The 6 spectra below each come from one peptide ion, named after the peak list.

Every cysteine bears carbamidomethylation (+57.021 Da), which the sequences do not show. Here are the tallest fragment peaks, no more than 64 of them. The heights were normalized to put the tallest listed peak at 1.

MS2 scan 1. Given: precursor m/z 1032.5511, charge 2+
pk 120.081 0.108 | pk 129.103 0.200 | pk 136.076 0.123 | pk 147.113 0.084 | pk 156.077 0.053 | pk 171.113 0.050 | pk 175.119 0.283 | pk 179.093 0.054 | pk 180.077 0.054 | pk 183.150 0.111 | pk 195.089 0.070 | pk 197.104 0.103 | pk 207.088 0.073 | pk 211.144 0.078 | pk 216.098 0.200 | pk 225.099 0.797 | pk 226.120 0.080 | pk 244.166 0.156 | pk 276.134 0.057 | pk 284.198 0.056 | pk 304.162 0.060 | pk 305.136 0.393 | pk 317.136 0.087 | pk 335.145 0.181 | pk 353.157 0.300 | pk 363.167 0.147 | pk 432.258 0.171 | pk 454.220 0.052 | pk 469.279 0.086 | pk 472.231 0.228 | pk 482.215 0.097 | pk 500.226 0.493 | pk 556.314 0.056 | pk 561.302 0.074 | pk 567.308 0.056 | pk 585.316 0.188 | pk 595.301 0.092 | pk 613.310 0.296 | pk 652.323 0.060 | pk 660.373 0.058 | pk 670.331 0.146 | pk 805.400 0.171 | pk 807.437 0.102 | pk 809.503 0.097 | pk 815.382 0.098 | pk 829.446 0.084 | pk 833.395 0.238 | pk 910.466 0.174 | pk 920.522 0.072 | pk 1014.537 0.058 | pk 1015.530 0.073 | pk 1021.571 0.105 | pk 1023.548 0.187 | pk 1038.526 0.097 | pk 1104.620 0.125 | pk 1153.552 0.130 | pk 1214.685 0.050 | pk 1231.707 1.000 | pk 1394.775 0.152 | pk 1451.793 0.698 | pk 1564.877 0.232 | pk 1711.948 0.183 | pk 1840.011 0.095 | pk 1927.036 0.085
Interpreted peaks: 175.119 y1; 304.162 y2; 432.258 y3; 561.302 y4; 660.373 y5; 807.437 y6; 920.522 y7; 1021.571 y8; 1231.707 y10; 1394.775 y11; 1451.793 y12; 1564.877 y13; 1711.948 y14; 1840.011 y15; 1927.036 y16; 225.099 b2; 353.157 b3; 500.226 b4; 613.310 b5; 670.331 b6; 833.395 b7; 1214.685 y10-NH3; 207.088 b2-H2O; 335.145 b3-H2O; 482.215 b4-H2O; 595.301 b5-H2O; 652.323 b6-H2O; 815.382 b7-H2O; 197.104 a2; 472.231 a4; 585.316 a5; 805.400 a7; 1023.548 precursor-H2O++; 171.113 internal IG; 183.150 internal PI-CO; 211.144 internal PI; 216.098 internal SQ; 276.134 internal QF; 363.167 internal SQF; 120.081 Imm-F; 136.076 Imm-Y
Putative peptide: HSQFIGYPITLFVEKER
Probability correct: 99%

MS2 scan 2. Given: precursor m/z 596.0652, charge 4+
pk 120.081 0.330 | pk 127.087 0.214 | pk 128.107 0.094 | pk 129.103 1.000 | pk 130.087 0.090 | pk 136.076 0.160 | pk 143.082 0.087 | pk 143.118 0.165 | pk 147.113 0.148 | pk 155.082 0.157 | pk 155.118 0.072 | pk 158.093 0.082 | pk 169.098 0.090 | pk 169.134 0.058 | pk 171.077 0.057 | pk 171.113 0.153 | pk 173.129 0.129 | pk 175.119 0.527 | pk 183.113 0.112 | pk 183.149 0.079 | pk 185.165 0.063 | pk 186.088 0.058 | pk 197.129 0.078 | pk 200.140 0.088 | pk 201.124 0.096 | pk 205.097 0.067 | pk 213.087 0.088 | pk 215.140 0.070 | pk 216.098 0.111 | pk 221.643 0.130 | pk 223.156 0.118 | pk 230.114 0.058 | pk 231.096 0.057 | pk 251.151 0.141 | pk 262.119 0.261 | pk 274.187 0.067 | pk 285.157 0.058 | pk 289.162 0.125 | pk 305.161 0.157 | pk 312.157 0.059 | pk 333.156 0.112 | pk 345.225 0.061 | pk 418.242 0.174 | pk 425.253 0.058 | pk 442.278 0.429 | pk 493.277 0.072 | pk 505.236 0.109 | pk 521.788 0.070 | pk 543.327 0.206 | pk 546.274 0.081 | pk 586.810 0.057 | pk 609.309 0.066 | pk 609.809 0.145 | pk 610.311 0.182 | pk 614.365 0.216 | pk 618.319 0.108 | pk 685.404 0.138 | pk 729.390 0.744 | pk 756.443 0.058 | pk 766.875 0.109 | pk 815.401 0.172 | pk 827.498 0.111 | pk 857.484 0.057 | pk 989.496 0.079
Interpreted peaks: 175.119 y1; 274.187 y2; 345.225 y3; 442.278 y4; 221.643 y4++; 543.327 y5; 614.365 y6; 685.404 y7; 756.443 y8; 171.113 b2; 285.157 b3; 158.093 y1-NH3; 425.253 y4-NH3; 143.118 a2
Putative peptide: VANTSTQTMGPRPAAAAAAATPAVR
Probability correct: 90%

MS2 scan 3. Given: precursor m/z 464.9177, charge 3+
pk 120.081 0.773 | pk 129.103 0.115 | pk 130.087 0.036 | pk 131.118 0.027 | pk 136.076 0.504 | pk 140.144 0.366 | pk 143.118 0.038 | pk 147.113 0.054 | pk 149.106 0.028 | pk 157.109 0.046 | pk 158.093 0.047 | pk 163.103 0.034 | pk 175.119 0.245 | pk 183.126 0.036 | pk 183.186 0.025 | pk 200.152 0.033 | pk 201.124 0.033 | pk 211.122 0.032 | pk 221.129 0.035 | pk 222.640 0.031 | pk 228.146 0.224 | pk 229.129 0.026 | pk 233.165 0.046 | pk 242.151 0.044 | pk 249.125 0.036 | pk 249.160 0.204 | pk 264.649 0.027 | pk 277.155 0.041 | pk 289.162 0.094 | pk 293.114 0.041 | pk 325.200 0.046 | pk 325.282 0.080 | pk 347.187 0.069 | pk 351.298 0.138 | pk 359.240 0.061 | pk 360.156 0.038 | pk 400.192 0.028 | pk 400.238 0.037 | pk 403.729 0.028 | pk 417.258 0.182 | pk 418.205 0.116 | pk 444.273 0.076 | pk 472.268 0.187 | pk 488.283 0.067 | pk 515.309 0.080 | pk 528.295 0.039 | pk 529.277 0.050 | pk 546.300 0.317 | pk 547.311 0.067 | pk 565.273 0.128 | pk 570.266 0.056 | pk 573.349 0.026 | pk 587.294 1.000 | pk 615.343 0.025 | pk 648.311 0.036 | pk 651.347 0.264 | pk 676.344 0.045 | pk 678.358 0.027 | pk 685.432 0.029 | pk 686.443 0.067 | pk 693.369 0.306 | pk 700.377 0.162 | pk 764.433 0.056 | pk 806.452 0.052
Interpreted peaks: 147.113 y1; 417.258 y3; 546.300 y4; 693.369 y5; 347.187 y5++; 806.452 y6; 403.729 y6++; 228.146 b2; 325.200 b3; 163.103 b3++; 472.268 b4; 587.294 b5; 700.377 b6; 129.103 y1-H2O; 130.087 y1-NH3; 528.295 y4-H2O; 529.277 y4-NH3; 264.649 y4-H2O++; 676.344 y5-NH3; 211.122 b2-NH3; 570.266 b5-NH3; 200.152 a2; 444.273 a4; 360.156 internal PFD; 400.192 internal ENR; 120.081 Imm-F
Putative peptide: RAPFDLFENRK
Probability correct: 99%

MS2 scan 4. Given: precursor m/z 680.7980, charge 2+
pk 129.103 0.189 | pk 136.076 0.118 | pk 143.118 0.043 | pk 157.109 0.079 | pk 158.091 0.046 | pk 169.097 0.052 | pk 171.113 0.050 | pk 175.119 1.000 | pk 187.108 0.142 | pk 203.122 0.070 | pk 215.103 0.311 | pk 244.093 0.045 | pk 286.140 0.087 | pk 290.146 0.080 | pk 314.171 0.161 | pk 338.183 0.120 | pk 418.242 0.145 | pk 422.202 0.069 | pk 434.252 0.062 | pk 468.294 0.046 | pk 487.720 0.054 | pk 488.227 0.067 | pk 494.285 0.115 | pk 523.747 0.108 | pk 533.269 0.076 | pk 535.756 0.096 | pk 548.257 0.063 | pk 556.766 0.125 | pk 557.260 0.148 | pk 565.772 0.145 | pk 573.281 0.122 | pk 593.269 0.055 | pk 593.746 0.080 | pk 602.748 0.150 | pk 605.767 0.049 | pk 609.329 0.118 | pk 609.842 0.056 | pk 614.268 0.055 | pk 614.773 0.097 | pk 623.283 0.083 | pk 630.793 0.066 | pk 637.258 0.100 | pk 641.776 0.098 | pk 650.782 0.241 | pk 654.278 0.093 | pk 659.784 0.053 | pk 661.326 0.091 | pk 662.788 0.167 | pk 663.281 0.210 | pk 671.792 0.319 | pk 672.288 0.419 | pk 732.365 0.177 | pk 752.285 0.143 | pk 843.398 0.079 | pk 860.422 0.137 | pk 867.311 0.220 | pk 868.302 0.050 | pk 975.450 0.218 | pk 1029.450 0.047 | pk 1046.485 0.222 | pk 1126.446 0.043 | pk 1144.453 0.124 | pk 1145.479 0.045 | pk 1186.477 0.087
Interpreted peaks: 175.119 y1; 494.285 y3; 565.772 y8++; 623.283 y9++; 637.258 b5; 752.285 b6; 867.311 b7; 1186.477 b9; 593.746 b9++; 157.109 y1-H2O; 158.091 y1-NH3; 556.766 y8-H2O++; 557.260 y8-NH3++; 614.773 y9-NH3++; 671.792 precursor-H2O++; 672.288 precursor-NH3++; 136.076 Imm-Y
Putative peptide: DDYSRDDYRR
Probability correct: 99%

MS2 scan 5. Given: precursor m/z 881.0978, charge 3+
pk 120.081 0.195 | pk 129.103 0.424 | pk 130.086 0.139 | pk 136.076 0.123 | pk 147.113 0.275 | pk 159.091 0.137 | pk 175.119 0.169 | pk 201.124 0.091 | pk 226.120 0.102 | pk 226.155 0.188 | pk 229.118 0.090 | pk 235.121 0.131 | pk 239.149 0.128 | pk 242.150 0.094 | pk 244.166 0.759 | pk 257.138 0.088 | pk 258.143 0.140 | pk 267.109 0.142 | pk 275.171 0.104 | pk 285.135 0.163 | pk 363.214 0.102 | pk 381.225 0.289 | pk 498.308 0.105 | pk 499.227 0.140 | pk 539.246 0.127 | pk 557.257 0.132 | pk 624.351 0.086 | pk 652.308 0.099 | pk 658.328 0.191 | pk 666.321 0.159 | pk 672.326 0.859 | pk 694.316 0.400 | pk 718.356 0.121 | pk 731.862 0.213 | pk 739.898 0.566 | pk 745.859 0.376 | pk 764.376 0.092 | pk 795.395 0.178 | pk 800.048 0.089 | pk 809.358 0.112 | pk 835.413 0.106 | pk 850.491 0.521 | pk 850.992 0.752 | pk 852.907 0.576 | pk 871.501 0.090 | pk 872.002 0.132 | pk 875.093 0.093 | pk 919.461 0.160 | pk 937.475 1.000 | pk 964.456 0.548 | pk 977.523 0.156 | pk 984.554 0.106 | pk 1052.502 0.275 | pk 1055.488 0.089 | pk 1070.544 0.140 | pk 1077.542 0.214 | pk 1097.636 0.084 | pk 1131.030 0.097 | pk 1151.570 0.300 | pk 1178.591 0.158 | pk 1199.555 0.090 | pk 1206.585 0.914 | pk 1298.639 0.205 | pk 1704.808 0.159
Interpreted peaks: 147.113 y1; 244.166 y2; 381.225 y3; 624.351 y5; 937.475 y8; 1052.502 y9; 1151.570 y10; 1298.639 y11; 718.356 y12++; 764.376 b6; 835.413 b7; 964.456 b8; 1077.542 b9; 1206.585 b10; 672.326 b11++; 745.859 b12++; 795.395 b13++; 1704.808 b14; 852.907 b14++; 1131.030 b19++; 1199.555 b20++; 129.103 y1-H2O; 130.086 y1-NH3; 226.155 y2-H2O; 363.214 y3-H2O; 919.461 y8-H2O; 239.149 b2-NH3; 1178.591 a10; 875.093 precursor-H2O+++; 235.121 internal HP; 257.138 internal HF-CO; 258.143 internal EK; 267.109 internal EH; 285.135 internal HF; 499.227 internal HFVD; 557.257 internal PSEKD; 694.316 internal PSEKDH; 120.081 Imm-F
Putative peptide: VREFTMAEIEHFVDPSEKDHPK
Probability correct: 99%

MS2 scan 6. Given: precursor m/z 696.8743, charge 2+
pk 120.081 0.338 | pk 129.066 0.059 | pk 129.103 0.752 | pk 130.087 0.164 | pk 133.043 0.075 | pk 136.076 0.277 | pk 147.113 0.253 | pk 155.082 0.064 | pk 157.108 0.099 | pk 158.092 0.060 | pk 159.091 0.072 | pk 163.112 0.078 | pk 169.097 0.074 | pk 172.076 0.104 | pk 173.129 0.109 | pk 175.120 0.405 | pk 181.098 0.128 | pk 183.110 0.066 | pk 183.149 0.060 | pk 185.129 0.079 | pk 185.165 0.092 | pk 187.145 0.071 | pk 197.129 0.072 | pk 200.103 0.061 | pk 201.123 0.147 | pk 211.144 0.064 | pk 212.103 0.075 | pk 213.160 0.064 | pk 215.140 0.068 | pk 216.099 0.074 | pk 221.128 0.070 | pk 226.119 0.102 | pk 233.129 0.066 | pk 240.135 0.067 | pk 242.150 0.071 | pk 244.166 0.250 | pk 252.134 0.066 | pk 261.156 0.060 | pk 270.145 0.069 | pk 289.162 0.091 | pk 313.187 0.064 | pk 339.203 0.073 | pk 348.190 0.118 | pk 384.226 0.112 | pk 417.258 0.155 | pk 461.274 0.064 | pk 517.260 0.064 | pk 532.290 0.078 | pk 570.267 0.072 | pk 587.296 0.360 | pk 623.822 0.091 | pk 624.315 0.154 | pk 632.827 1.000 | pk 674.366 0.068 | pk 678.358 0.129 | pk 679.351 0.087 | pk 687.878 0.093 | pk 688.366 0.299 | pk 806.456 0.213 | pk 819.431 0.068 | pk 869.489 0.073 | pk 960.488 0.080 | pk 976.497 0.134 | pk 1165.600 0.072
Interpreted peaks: 147.113 y1; 417.258 y3; 806.456 y6; 1165.600 y9; 587.296 b5; 976.497 b8; 623.822 b10++; 129.103 y1-H2O; 130.087 y1-NH3; 570.267 b5-NH3; 688.366 precursor-NH3++; 120.081 Imm-F
Putative peptide: RAPFDLFENRK
Probability correct: 90%

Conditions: Biological source: Homo sapiens. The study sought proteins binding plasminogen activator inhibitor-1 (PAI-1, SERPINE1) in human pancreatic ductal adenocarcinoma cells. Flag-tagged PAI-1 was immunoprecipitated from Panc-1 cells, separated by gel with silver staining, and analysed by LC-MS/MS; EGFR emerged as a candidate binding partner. The digestion used trypsin. Note that the data were acquired on Q Exactive Plus with HCD fragmentation.